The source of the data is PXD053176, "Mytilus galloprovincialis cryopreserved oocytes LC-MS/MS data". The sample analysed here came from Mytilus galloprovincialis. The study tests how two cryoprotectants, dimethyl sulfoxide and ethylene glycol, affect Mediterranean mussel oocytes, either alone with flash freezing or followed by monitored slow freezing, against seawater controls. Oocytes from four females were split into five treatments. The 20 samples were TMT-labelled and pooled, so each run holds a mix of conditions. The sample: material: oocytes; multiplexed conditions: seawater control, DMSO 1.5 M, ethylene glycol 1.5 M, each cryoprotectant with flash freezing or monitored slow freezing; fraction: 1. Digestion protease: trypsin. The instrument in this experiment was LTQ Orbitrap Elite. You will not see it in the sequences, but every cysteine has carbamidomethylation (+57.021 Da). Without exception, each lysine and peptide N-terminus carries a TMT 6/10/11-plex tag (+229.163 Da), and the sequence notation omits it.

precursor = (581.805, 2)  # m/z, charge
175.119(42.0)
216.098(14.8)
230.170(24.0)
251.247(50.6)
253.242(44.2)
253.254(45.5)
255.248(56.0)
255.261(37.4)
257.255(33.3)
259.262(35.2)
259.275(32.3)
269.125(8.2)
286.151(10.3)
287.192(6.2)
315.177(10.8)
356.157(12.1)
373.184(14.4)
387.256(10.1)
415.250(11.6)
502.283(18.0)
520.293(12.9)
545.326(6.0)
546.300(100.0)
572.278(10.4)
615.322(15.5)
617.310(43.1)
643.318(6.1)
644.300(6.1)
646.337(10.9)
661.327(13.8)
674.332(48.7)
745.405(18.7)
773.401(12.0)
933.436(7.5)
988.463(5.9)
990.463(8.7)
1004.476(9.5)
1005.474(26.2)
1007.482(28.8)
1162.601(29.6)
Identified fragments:
| m/z | ion |
|---|---|
| 175.119 | y1 |
| 546.300 | y5 |
| 661.327 | y6 |
| 287.192 | b1 |
| 415.250 | b3 |
| 502.283 | b4 |
| 617.310 | b5 |
| 674.332 | b6 |
| 773.401 | b7 |
| 286.151 | y2-17 |
| 373.184 | y3-17 |
| 643.318 | y6-18 |
| 644.300 | y6-17 |
| 387.256 | a3 |
| 646.337 | a6 |
| 745.405 | a7 |
| 1162.601 | p |
| 216.098 | internal GAS |
| 230.170 | tag ion |
Best candidate: GGASN(+0.98)GVSQR
Reliability: 99%
Modifications: deamidation on N5 | Formula: C43[13C]4H80N15[15N]O18 | Calculated mass: 1161.5941 Da | Intensity explained: 47% | Taxon: Mytilus galloprovincialis | Precursor neutral mass: 1161.595 Da